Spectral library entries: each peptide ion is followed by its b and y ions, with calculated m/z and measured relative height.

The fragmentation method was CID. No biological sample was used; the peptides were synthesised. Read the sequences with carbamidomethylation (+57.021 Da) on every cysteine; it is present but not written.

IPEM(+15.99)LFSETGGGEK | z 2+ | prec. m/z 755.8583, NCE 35
699.316/1000 [y13^2+]
911.411/300 [y9]
764.342/210 [y8]
1024.495/150 [y10]
548.267/140 [y6]
677.310/120 [y7]
1171.530/90 [y11]
1300.573/90 [y12]
487.222/80 [b4]
747.375/70 [b6]
447.220/60 [y5]
600.306/60 [b5]
390.198/30 [y4]
333.177/20 [y3]
340.187/20 [b3]
586.269/20 [y11^2+]
650.790/20 [y12^2+]
963.449/20 [b8]
1364.604/20 [b13]
1397.625/20 [y13]
834.407/10 [b7]

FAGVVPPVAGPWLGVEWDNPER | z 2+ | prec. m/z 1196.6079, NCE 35
959.976/1000 [y17^2+]
1918.945/170 [y17]
1178.636/160 [b12]
1009.510/90 [y18^2+]
1554.734/90 [y13]
1625.771/60 [y14]
838.482/40 [b9]
1101.496/40 [y9]
474.271/30 [b5]
515.257/30 [y4]
767.445/30 [b8]
1497.712/30 [y12]
816.363/20 [y6]
945.406/20 [y7]
1087.555/20 [y20^2+]
1214.580/20 [y10]
1291.720/20 [b13]
895.504/10 [b10]
1447.810/10 [b15]
1821.892/10 [y16]

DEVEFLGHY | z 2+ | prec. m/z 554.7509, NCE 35
765.357/1000 [y6]
864.425/830 [y7]
245.077/760 [b2]
376.162/750 [y3]
636.314/670 [y5]
733.340/480 [b6]
344.145/390 [b3]
473.188/390 [b4]
489.246/390 [y4]
620.256/220 [b5]
927.421/190 [b8]
432.716/150 [y7^2+]
464.214/130 [b8^2+]
182.081/70 [y1]
319.140/70 [y2]
790.362/50 [b7]
497.237/20 [y8^2+]

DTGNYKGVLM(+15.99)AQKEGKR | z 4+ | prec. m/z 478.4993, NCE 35
565.638/1000 [y15^3+]
538.798/70 [y9^2+]
599.321/60 [y16^3+]
508.617/50 [y13^3+]
454.262/40 [y12^3+]
217.082/30 [b2]
360.235/30 [y3]
546.631/30 [y14^3+]
616.843/30 [y11^2+]
617.373/30 [y5]
408.738/20 [y7^2+]
411.564/20 [y11^3+]
551.210/20 [b5]
588.332/20 [y10^2+]
482.256/10 [y8^2+]
536.928/10 [b15^3+]

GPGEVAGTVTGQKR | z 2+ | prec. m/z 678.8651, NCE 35
917.516/1000 [y9]
846.479/920 [y8]
669.320/420 [b8]
1016.585/370 [y10]
589.342/310 [y5]
688.410/190 [y6]
789.458/180 [y7]
488.294/160 [y4]
601.828/130 [y12^2+]
341.146/120 [b4]
508.796/110 [y10^2+]
511.251/100 [b6]
440.214/90 [b5]
573.317/90 [y11^2+]
1182.611/80 [b13]
650.354/70 [y13^2+]
1202.649/60 [y12]
395.233/50 [y7^2+]
568.273/40 [b7]
768.389/40 [b9]
459.262/30 [y9^2+]
212.103/20 [b3]
303.214/20 [y2]
423.743/20 [y8^2+]
431.272/20 [y3]
869.436/20 [b10]
1054.516/20 [b12]
1145.627/20 [y11]

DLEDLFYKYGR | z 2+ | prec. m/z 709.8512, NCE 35
833.430/1000 [y6]
652.338/920 [y10^2+]
686.362/890 [y5]
531.274/490 [y8^2+]
523.299/470 [y4]
946.515/460 [y7]
595.796/410 [y9^2+]
395.204/390 [y3]
1061.542/340 [y8]
586.272/320 [b5]
473.761/310 [y7^2+]
473.188/290 [b4]
1190.584/180 [y9]
358.161/140 [b3]
733.340/120 [b6]
622.795/110 [b10^2+]
229.118/90 [b2]
232.140/80 [y2]
896.404/80 [b7]
417.219/60 [y6^2+]
1187.562/60 [b9]
594.285/40 [b9^2+]
1244.583/40 [b10]
343.685/30 [y5^2+]
512.753/20 [b8^2+]
1024.499/20 [b8]

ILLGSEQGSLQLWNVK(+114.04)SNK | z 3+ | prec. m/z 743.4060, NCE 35
1001.521/1000 [y17^2+]
944.979/190 [y16^2+]
916.469/80 [y15^2+]
803.437/40 [y6]
808.431/40 [y13^2+]
1058.063/40 [y18^2+]
227.175/30 [b2]
590.326/30 [y4]
989.516/30 [y7]
340.259/20 [b3]
348.188/20 [y3]
872.952/20 [y14^2+]
495.262/10 [y7^2+]
551.804/10 [y8^2+]
613.356/10 [b6]
672.375/10 [y10^2+]
689.394/10 [y5]
715.891/10 [y11^2+]
1102.600/10 [y8]
1239.694/10 [b12]